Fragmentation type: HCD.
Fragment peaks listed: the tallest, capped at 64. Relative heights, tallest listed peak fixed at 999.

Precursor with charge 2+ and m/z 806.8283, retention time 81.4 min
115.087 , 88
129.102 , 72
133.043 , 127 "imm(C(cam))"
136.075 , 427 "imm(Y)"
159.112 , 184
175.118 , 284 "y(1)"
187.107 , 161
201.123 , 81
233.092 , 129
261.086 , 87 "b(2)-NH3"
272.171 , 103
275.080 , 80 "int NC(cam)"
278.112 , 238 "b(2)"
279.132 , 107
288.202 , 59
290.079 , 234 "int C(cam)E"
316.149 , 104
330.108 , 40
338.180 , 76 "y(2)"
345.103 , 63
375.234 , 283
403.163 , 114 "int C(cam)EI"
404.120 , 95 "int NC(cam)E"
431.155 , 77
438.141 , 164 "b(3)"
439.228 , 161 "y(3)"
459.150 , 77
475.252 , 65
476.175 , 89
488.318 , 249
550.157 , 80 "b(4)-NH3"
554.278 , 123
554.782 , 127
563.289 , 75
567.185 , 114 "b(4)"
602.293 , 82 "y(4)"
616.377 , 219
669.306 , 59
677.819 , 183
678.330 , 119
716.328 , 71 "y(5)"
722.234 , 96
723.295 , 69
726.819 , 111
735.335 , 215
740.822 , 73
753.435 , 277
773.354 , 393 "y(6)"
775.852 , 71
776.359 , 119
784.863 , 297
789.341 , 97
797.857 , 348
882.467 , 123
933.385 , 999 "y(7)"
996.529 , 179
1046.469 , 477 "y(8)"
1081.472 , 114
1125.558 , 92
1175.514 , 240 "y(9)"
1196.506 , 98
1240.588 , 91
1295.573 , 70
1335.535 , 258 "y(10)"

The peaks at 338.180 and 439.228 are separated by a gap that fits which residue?
The observed gap, 101.048, agrees with the residue mass of threonine (T), 101.048.

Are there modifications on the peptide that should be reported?
Yes, carbamidomethylation on C3 and carbamidomethylation on C6.

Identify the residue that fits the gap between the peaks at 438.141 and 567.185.
With a residue mass of 129.043, glutamate (E) matches the gap of 129.044.

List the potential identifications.
YNC(cam)EIC(cam)GNYTYR
How sure: confident, 99%

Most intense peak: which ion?
m/z 933.385 = y(7); the last 7 residues (CGNYTYR), charge 1+.

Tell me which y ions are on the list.
y1, y2, y3, y4, y5, y6, y7, y8, y9 and y10.